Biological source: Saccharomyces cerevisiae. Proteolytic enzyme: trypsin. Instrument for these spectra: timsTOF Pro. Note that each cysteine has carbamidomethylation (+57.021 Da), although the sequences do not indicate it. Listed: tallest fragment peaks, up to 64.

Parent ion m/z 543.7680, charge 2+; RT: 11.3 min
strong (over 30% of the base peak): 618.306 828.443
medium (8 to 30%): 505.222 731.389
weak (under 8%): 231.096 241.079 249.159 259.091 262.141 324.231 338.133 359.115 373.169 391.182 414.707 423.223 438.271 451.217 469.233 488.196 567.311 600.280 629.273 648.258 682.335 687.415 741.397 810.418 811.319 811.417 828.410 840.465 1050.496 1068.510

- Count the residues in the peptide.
  A total of 9 residues.

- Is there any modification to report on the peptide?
  No modification to report.

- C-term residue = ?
  Lysine (K)

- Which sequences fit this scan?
  EEPLLNEDK - 0.99

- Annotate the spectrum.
  262.141 y2
391.182 y3
505.222 y4
618.306 y5
731.389 y6
828.443 y7
259.091 b2
373.169 y3-H2O
488.196 y4-NH3
811.417 y7-NH3
241.079 b2-H2O
338.133 b3-H2O
451.217 b4-H2O
231.096 a2
438.271 internal PLLN
567.311 internal PLLNE
682.335 internal PLLNED

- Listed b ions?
  b2.